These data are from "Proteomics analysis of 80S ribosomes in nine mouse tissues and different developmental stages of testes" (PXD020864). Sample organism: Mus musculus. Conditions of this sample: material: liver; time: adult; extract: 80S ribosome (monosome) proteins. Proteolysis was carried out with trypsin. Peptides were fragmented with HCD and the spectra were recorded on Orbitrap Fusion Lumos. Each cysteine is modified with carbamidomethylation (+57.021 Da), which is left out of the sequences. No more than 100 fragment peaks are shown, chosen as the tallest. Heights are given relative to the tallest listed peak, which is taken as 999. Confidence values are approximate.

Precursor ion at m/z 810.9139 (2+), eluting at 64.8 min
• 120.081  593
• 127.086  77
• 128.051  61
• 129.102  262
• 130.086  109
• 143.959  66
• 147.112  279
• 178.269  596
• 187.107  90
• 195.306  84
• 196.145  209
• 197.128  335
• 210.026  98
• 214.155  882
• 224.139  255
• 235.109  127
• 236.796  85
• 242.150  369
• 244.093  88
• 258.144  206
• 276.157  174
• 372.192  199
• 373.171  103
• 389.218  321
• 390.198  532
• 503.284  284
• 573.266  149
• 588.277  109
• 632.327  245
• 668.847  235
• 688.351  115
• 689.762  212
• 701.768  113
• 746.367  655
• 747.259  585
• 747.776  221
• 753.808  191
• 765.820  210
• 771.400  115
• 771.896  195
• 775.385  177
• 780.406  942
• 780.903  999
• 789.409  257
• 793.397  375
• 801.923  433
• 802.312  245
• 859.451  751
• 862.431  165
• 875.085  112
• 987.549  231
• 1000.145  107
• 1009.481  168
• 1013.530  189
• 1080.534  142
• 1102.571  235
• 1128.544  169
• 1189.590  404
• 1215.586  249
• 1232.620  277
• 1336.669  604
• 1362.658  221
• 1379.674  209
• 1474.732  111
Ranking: not identified